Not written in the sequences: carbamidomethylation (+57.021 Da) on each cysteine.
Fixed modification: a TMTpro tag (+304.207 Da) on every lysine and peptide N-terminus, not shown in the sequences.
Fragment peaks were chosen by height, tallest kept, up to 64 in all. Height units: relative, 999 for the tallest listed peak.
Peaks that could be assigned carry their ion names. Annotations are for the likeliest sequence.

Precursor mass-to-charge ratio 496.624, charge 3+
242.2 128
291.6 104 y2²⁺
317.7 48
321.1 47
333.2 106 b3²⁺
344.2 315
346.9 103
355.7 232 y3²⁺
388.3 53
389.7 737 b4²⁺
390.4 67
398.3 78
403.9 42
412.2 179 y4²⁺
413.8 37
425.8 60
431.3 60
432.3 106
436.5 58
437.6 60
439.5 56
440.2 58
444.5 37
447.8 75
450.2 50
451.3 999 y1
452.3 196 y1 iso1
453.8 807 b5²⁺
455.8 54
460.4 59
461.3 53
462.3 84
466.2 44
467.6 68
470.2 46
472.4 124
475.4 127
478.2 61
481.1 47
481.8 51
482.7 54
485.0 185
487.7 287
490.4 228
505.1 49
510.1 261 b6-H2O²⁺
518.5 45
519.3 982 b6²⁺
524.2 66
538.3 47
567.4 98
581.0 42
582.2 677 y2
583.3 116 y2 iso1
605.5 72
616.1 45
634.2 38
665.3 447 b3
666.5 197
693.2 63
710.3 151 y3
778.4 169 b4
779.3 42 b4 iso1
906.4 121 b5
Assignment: SLCIQMK [0.98]
PTMs: only the fixed ones; Elemental formula: C52[13C]14H116N12[15N]4O17S2; Protein: Unconventional myosin-XVIIIa (MYO18A, Q92614); Location: 1020-1026; Neutral mass: 1486.850 Da; Residues the ladder does not order: S1-C3

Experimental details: The sample derives from Homo sapiens. Proteins were subjected to digestion with trypsin. Mass spectrometer: Orbitrap Fusion Lumos. Fragmentation method: CID. Fragment masses are of low resolution, good to about 0.5 m/z.